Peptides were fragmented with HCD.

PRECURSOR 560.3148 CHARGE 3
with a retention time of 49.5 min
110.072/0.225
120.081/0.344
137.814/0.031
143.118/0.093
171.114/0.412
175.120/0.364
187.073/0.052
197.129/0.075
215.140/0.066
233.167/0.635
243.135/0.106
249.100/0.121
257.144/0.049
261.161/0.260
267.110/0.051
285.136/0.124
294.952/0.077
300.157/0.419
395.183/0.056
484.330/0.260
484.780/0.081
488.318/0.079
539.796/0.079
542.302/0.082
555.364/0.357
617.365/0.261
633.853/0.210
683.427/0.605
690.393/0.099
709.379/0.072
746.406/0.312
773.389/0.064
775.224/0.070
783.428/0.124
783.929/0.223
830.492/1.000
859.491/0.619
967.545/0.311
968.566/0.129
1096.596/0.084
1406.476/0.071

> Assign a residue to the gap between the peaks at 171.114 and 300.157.
The interval measures 129.043 and matches glutamate (E), residue mass 129.043.

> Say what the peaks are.
175.12 [y(1) +R] | 484.33 [y(4) +PLV] | 555.36 [y(5) +A] | 683.43 [y(6) +Q] | 830.49 [y(7) +F] | 967.55 [y(8) +H] | 1096.60 [y(9) +E] | 633.85 [y(11)++ +GL] | 690.39 [y(12)++ +L] | 783.43 [y(14)++ +GE] | 171.11 [b(2) +LG] | 300.16 [b(3) +E] | 539.80 [y(9)-H2O++] | 746.41 [y(13)-NH3++] | 143.12 [a(2)] | 187.07 [internal GE] | 215.14 [internal EL-CO] | 243.14 [internal EL] | 249.10 [internal EH-H2O] | 267.11 [internal EH] | 285.14 [internal HF] | 110.07 [imm. H] | 120.08 [imm. F] | 783.93 [y(14)++ iso1]

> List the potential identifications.
LGELGLEHFQAPLVR
Confidence: 0.99

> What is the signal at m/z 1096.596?
m/z 1096.596 is y(9): the last 9 residues (EHFQAPLVR), charge 1+.

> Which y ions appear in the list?
y1, y4, y5, y6, y7, y8, y9, y11, y12 and y14.

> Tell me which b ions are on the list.
b2 and b3.

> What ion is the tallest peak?
m/z: 830.492 | Ion: y(7) | Description: the last 7 residues (FQAPLVR), charge 1+